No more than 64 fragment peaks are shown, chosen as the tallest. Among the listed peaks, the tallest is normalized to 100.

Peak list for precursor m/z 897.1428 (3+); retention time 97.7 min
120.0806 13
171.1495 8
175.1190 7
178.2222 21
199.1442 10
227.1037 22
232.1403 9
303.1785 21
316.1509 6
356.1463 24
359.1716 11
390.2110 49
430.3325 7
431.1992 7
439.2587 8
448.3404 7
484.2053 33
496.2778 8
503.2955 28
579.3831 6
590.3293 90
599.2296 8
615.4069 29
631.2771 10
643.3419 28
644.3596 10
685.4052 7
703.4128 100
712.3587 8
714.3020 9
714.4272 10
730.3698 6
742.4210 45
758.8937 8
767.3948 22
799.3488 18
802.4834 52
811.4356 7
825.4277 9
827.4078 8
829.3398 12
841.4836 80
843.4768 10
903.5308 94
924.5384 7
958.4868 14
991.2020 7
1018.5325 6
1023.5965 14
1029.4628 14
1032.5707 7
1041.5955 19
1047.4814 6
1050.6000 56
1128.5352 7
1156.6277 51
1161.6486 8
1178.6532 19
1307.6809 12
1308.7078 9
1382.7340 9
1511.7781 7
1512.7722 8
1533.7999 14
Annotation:
m/z 175.1190: y1
m/z 232.1403: y2
m/z 303.1785: y3
m/z 390.2110: y4
m/z 503.2955: y5
m/z 590.3293: y6
m/z 703.4128: y7
m/z 802.4834: y8
m/z 903.5308: y9
m/z 1050.6000: y10
m/z 1178.6532: y11
m/z 1307.6809: y12
m/z 1533.7999: y14
m/z 767.3948: y14^2
m/z 199.1442: b2
m/z 742.4210: b7
m/z 841.4836: b8
m/z 1041.5955: b10
m/z 1156.6277: b11
m/z 1382.7340: b13
m/z 1511.7781: b14
m/z 685.4052: y7-H2O
m/z 1032.5707: y10-H2O
m/z 1161.6486: y11-NH3
m/z 758.8937: y14-NH3^2
m/z 1023.5965: b10-H2O
m/z 171.1495: a2
m/z 227.1037: int(PE)
m/z 316.1509: int(SLD)
m/z 356.1463: int(PEE)
m/z 439.2587: int(PELV)
m/z 484.2053: int(PEEQ)
m/z 631.2771: int(PEEQF)
m/z 120.0806: Imm-F
m/z 1512.7722: b14 13C
Putative IDs: {"VVFGPELVSLDPEEQFTVLSLSAGR": 0.99}
PTMs: none
Molecular formula: C122H193N29O39
Calculated mass: 2688.4010 Da
Mass error: +2.1 ppm
Share of listed intensity explained: 76%
Protein: Major vault protein (Mvp, Q9EQK5)
Position in protein: 480-504
Species: Mus musculus
Measured neutral mass: 2688.407 Da

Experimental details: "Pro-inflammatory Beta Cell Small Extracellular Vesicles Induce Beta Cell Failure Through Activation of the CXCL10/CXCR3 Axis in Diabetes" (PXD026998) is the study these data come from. The sample derives from Mus musculus. Sample conditions: strain: MIN6; material: small extracellular vesicles from beta cells. The proteins were cleaved with trypsin. The peptide ions were fragmented by HCD; the mass spectrometer was Orbitrap Fusion Lumos.